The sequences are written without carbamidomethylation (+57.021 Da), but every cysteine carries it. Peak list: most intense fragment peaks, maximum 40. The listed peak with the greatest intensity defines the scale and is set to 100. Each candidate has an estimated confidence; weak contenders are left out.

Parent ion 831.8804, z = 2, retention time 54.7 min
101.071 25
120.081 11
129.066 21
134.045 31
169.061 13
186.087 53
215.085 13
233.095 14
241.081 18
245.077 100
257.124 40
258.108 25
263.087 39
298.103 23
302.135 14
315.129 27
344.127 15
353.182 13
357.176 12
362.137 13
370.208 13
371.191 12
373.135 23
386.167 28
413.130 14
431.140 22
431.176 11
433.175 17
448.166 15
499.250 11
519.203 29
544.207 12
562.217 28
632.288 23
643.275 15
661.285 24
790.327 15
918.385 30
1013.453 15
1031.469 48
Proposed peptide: MTEAEVEQLLAGQED [99%]
Modified residues: none
Theoretical neutral mass: 1661.7454 Da
Source protein: Myosin light chain 4 (MYL4, P12829)
Observed mass: 1661.746 Da
Assigned peaks: imm Q (101.071), internal AG (129.066), y(1)+ (134.045), internal GQ (186.087), b(2)-H2O+ (215.085), b(2)+ (233.095), y(2)-H2O+ (245.077), internal AGQ (257.124), internal EQ (258.108), y(2)+ (263.087), internal TEA (302.135), internal GQE (315.129), b(3)-H2O+ (344.127), internal EQL-H2O (353.182), internal VEQ (357.176), b(3)+ (362.137), internal LAGQ (370.208), internal EQL (371.191), y(3)-H2O+ (373.135), internal AGQE (386.167), y(4)-NH3+ (431.140), internal TEAE (431.176), b(4)+ (433.175), y(4)+ (448.166), y(5)+ (519.203), b(5)-H2O+ (544.207), b(5)+ (562.217), y(6)+ (632.288), b(6)-H2O+ (643.275), b(6)+ (661.285), b(7)+ (790.327), b(8)+ (918.385), b(9)-H2O+ (1013.453), b(9)+ (1031.469)

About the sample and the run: Sample origin: Homo sapiens. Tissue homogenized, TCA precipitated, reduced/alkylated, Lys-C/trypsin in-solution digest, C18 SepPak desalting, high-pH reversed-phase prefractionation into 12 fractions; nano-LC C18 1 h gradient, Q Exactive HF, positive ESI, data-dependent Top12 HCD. Sample details: material: right atrium biopsy; clinical group: mitral valve regurgitation; fraction: 12. Proteolysis: trypsin. Frag. method: HCD.